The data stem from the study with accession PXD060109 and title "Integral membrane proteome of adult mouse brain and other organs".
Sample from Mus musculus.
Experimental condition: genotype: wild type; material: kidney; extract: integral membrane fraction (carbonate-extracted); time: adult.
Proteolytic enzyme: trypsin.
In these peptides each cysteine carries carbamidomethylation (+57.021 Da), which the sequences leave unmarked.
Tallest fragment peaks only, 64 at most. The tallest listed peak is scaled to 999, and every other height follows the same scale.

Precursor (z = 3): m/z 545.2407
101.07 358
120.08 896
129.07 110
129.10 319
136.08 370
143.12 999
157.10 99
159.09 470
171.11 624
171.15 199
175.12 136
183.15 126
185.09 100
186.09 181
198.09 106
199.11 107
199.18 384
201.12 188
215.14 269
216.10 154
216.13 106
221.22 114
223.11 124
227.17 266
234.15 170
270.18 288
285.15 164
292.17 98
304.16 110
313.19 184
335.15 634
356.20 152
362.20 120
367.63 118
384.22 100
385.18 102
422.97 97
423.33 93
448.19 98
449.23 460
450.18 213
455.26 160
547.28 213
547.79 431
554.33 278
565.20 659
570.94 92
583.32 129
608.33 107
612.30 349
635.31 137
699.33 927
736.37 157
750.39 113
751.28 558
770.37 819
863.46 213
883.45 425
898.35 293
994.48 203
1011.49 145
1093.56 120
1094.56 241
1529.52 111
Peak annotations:
- imm(Q), 101.07
- imm(F), 120.08
- imm(W), 159.09
- y1, 175.12
- b2-NH3, 199.11
- b2, 216.13
- y2, 335.15
- y5-NH3++, 367.63
- y3, 450.18
- y4, 565.20
- b7, 736.37
- y5, 751.28
- y6, 898.35
Peptide: SKFSASQFWDDCR (secure, 99%)
Modifications: only the fixed ones
Chemical formula: C71H100N20O23S
Monoisotopic mass: 1632.6991 Da
Residues the ladder does not order: S1-K2, F3-Q7